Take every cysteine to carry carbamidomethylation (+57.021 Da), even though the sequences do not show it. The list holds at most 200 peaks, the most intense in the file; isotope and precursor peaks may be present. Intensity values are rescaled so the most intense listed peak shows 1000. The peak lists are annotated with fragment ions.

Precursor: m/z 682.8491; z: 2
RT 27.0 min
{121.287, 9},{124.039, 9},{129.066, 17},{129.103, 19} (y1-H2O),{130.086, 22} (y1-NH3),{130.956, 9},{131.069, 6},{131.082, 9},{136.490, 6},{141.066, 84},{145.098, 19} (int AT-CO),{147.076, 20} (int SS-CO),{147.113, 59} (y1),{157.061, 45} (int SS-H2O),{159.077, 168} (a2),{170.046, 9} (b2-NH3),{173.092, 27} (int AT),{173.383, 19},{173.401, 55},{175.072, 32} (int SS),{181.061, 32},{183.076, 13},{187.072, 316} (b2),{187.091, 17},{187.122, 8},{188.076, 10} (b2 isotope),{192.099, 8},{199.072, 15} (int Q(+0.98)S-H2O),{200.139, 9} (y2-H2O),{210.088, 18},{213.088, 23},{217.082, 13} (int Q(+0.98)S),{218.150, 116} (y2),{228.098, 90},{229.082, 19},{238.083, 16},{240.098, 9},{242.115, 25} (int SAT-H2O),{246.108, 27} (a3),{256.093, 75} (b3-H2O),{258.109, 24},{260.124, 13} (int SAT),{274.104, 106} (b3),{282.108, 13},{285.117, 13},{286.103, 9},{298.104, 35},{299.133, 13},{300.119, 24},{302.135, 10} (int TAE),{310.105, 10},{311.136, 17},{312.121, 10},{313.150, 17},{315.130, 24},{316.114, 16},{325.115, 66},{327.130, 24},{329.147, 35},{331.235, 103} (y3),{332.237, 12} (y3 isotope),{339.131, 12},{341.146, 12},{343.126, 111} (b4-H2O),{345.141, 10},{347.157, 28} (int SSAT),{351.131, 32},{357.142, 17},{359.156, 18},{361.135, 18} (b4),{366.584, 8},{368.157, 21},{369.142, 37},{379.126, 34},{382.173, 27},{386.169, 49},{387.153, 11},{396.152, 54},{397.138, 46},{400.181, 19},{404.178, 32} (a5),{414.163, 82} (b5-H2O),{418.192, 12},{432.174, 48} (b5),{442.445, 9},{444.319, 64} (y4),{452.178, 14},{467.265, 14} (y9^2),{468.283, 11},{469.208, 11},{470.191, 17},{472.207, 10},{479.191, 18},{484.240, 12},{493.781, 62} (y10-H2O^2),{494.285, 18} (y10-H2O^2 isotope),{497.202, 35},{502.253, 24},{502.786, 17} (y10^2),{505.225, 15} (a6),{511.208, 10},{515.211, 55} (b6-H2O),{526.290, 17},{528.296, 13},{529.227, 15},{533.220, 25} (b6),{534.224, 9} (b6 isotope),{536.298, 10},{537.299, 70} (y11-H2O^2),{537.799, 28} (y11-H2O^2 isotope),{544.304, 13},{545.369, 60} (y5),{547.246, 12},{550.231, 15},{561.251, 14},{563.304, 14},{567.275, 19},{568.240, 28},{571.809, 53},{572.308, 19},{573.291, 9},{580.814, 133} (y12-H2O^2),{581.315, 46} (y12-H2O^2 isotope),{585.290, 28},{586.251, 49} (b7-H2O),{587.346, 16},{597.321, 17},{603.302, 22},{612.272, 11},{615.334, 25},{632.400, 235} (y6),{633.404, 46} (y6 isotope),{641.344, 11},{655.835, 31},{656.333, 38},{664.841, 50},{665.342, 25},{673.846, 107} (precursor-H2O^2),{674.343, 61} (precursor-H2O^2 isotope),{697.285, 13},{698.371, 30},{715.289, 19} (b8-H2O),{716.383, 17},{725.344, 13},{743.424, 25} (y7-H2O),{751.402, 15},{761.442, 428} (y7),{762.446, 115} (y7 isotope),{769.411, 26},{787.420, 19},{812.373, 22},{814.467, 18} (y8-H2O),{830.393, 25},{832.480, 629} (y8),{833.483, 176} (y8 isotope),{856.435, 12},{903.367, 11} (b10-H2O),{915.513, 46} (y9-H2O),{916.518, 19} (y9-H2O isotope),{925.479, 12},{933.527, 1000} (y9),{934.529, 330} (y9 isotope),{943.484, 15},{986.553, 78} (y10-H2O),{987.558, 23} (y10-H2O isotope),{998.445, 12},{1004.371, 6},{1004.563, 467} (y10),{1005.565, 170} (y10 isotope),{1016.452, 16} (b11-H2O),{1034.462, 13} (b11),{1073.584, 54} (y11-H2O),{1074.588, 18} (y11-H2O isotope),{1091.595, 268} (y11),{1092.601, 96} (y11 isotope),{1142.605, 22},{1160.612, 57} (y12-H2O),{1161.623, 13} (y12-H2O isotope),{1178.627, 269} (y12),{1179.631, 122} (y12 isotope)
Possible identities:
1. GQ(+0.98)SSATAESTLLAK (98%)
Mods: deamidation on Q2
Molecular formula: C56H97N15O24
Error: +0.4 ppm
Explained intensity: 77%
Cleavages seen: 12 of 13
Organism: Ferrimicrobium acidiphilum
Neutral mass: 1363.684 Da

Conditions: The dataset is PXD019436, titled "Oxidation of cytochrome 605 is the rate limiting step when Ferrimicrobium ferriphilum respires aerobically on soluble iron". Taxonomy: Ferrimicrobium acidiphilum DSM 19497. Sample details: run type: fraction series; strain: DSM 19497; material: cells; fraction: basic reverse phase fraction 03. The digesting enzyme was trypsin. Spectra from Orbitrap Fusion, fragmentation method HCD.